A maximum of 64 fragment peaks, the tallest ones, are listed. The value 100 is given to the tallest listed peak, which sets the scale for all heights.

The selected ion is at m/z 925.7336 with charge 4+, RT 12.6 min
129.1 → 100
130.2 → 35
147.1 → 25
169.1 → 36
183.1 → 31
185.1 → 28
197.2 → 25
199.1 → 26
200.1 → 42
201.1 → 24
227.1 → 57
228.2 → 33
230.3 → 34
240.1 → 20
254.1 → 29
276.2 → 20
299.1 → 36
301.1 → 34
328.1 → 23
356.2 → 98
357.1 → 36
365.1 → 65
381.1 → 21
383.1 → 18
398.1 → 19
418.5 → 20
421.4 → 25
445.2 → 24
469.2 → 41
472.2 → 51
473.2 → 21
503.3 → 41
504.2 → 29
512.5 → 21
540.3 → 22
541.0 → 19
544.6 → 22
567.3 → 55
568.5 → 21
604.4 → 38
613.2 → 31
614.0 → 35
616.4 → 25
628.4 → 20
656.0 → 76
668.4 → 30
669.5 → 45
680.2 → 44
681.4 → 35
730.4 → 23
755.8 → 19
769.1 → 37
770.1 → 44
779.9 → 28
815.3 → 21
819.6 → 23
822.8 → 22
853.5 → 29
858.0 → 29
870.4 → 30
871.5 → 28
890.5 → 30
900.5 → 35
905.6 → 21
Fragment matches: 147.1 y1 | 365.1 y3 | 567.3 y5 | 680.2 y6 | 129.1 b2++ | 472.2 b4 | 668.4 b6 | 870.4 b8 | 613.2 b11++ | 473.2 b4 isotope | 568.5 y5 isotope
Call: KQSKPVTTPEEIAQVATISANGDKEIGNIISDAM[+15.9949]K
ID confidence: 0.90
Also possible: -
Share of listed intensity explained: 22%
Backbone bonds with an ion: 9 of 34
Observed mass: 3698.905 Da
Residues whose order the peaks leave open: K1-Q2, S3-K4, P5-V6, P9-E11, I12-I29, S31-D32, A33-M34

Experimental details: The digestion used trypsin. Mass spectrometer: Orbitrap Fusion Lumos. Expect fragment mass errors of up to 0.5 m/z.